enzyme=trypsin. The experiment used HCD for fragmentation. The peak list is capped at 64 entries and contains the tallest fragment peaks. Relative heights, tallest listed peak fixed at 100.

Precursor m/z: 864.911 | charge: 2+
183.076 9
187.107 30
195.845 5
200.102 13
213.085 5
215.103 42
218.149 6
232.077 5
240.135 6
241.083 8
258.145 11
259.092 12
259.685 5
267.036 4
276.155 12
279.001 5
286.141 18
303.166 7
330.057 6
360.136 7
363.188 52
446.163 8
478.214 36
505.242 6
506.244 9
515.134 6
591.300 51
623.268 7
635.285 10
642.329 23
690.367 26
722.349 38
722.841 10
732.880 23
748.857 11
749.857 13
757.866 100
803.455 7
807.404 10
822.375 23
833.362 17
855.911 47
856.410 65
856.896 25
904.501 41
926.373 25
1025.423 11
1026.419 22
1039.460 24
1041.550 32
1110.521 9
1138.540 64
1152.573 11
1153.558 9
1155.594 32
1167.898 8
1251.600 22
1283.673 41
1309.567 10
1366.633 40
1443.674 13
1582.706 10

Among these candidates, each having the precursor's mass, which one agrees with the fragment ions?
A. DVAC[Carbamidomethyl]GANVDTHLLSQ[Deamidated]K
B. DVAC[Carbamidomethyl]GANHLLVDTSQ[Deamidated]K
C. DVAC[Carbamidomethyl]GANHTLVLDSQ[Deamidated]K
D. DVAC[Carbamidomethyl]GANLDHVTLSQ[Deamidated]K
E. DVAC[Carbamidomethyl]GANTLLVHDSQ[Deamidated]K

(C)

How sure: 0.99
Annotation:
m/z 276.155: y2
m/z 363.188: y3
m/z 478.214: y4
m/z 591.300: y5
m/z 690.367: y6
m/z 803.455: y7
m/z 904.501: y8
m/z 1041.550: y9
m/z 1155.594: y10
m/z 1283.673: y12
m/z 642.329: y12²⁺
m/z 1443.674: y13
m/z 722.349: y13²⁺
m/z 757.866: y14²⁺
m/z 807.404: y15²⁺
m/z 215.103: b2
m/z 286.141: b3
m/z 446.163: b4
m/z 926.373: b9
m/z 1039.460: b10
m/z 1138.540: b11
m/z 1251.600: b12
m/z 1366.633: b13
m/z 1582.706: b15
m/z 748.857: y14-H2O²⁺
m/z 187.107: a2
m/z 258.145: a3
m/z 855.911: precursor-H2O²⁺
m/z 856.410: precursor-NH3²⁺
m/z 232.077: int. AC[Carbamidomethyl]
m/z 360.136: int. AC[Carbamidomethyl]GA